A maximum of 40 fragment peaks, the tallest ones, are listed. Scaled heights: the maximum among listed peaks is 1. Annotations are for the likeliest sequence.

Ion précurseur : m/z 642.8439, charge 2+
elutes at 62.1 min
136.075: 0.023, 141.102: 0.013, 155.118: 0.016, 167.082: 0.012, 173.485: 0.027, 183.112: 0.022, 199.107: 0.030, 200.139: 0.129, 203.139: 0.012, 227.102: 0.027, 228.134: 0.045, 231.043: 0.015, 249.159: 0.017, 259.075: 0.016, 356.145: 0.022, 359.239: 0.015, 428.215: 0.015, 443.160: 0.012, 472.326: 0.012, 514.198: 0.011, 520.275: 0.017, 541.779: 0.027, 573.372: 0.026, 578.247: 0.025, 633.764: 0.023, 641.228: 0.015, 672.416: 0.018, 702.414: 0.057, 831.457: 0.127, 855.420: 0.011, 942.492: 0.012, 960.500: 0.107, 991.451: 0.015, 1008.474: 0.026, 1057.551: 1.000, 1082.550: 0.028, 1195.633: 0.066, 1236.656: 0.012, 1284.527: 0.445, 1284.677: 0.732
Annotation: int. PE-CO = 199.107, a_2 = 200.139, y_2 = 203.139, int. PE = 227.102, b_2 = 228.134, int. PEE = 356.145, y_3 = 359.239, y_4 = 472.326, y_9-H2O^2+ = 520.275, b_9^2+ = 541.779, y_5 = 573.372, y_6 = 702.414, y_7 = 831.457, y_8-H2O = 942.492, y_8 = 960.500, y_9 = 1057.551, b_9 = 1082.550, b_10 = 1195.633, p = 1284.677
Assignment: NLPEEETLRIA (0.99)
Modifications: none
Chemical formula: C55H93N15O20
Monoisotopic mass: 1283.6721 Da
Explained intensity: 76%
Backbone bonds with an ion: 9 of 10
From protein: C2 domain-containing protein 3 (C2CD3, Q4AC94)
Protein's organism: Homo sapiens
Residues the ladder does not order: N1-L2

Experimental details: Sample source (organism): Homo sapiens. Sample conditions: run type: fraction series; strain: SK-N-MC expressing HLA-A*02:01; material: cells; health: Ewing sarcoma; treatment: untreated; extract: HLA class I peptides (bb7.2 immunoprecipitation); fraction: 10. The spectra come from peptides that were not subjected to protease digestion. Spectra were acquired on Orbitrap Fusion.